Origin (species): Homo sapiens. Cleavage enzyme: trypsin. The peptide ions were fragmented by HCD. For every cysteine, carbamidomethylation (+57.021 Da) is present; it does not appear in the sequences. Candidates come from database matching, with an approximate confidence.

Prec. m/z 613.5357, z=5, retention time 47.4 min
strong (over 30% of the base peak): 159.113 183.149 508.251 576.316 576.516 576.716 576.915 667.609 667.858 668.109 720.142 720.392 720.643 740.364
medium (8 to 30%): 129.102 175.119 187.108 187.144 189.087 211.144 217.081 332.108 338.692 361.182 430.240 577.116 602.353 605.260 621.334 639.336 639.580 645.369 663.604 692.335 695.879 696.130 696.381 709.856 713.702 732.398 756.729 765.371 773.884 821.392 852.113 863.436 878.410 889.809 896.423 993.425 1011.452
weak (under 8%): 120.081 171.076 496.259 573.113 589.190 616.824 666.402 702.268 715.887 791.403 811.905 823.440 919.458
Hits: {"SVPIISHSRWLLKQGELQQMSGPKTSR": "probable"}
Mods: none
Calculated mass: 3062.6448 Da
Mass error: -0.9 ppm
Matched intensity: 34%
Bonds covered: 10 of 26
Protein: Ephexin-1 (NGEF, Q8N5V2)
Observed mass: 3062.642 Da
Annotated peaks: 175.119 (y1); 645.369 (y6); 732.398 (y7); 863.436 (y8); 616.824 (y11++); 709.856 (y13++); 773.884 (y14++); 852.113 (y22+++); 889.809 (y23+++); 576.316 (y25^5); 187.108 (b2); 765.371 (y14-NH3++); 159.113 (a2); 576.516 (y25^5 M+1); 576.716 (y25^5 M+2); 576.915 (y25^5 M+3)